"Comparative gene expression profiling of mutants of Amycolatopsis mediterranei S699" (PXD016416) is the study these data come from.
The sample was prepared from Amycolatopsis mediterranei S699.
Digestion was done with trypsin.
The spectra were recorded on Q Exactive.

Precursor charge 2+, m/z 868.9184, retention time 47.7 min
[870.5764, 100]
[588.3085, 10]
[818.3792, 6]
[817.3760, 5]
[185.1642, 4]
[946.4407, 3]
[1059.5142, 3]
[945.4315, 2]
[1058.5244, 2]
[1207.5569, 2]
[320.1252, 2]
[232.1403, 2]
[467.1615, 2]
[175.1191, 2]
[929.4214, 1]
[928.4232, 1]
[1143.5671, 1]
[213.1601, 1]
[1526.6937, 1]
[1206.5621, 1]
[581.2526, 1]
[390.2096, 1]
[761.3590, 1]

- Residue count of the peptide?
  17 residues.

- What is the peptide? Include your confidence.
  VIDGFM(+15.99)LQGGDPTGTGR - 99%

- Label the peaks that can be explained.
  y1 +R (175.12) | y2 +G (232.14) | y4 +GT (390.21) | y6 +PT (588.31) | y9 +GGD (817.38) | y10 +Q (945.43) | y11 +L (1058.52) | b2 +VI (213.16) | y10-NH3 (928.42) | a2 (185.16) | int(DGF) (320.13) | int(DGFM(+15.99)) (467.16) | y10-NH3 isotope (929.42)

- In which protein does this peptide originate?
  Peptidyl-prolyl cis-trans isomerase (RAM_00175, A0A9R0NQ25), residues 60 to 76.